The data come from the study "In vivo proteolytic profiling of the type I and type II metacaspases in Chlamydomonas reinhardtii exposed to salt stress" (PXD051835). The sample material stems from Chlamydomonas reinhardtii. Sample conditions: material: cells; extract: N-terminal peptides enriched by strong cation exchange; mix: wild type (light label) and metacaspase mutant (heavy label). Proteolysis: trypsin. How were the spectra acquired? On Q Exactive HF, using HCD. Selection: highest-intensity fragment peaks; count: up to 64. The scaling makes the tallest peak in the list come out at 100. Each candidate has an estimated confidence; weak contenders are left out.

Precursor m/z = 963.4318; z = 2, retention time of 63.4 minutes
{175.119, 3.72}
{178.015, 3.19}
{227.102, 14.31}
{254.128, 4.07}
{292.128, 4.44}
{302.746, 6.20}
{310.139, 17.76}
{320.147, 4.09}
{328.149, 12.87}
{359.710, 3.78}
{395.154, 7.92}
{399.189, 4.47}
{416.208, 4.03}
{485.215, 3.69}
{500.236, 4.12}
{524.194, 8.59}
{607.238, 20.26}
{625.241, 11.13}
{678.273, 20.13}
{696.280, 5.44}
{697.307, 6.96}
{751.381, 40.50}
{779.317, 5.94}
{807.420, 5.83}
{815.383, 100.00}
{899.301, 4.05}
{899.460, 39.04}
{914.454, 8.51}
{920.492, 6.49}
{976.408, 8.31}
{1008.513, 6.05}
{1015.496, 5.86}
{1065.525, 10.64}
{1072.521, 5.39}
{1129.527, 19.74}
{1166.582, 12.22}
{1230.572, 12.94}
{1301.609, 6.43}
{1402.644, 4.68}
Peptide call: (pyro)-QGEPETATGGTVPGRGPM(ox)QG
Estimated confidence: high, 90%
Formula: C78H124N24O31S | Theoretical neutral mass: 1924.8585 Da | Share of listed intensity explained: 74% | Bonds covered: 9 of 19 | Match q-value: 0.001 | Protein: Mce/MlaD domain-containing protein (CHLRE_09g395028v5, A0A2K3DEI5) | Order not shown by the fragments: Q1-P4, P13-G20
Fragment annotation:
| m/z | ion |
|---|---|
| 815.383 | y(8) |
| 751.381 | y(8)-CH4SO |
| 607.238 | b(6)-H2O |
| 678.273 | b(7)-H2O |
| 1129.527 | y(12) |
| 310.139 | int(PET-H2O) |
| 227.102 | int(EP) |
| 1230.572 | y(13) |
| 328.149 | int(PET) |
| 1166.582 | y(13)-CH4SO |
| 625.241 | b(6) |
| 524.194 | b(5) |
| 914.454 | y(9) |
| 395.154 | b(4) |
| 1301.609 | y(14) |
| 1008.513 | y(11)-CH4SO |
| 779.317 | b(8)-H2O |
| 1015.496 | y(10) |
| 696.280 | b(7) |
| 1072.521 | y(11) |
| 1402.644 | y(15) |
| 500.236 | int(PETAT) |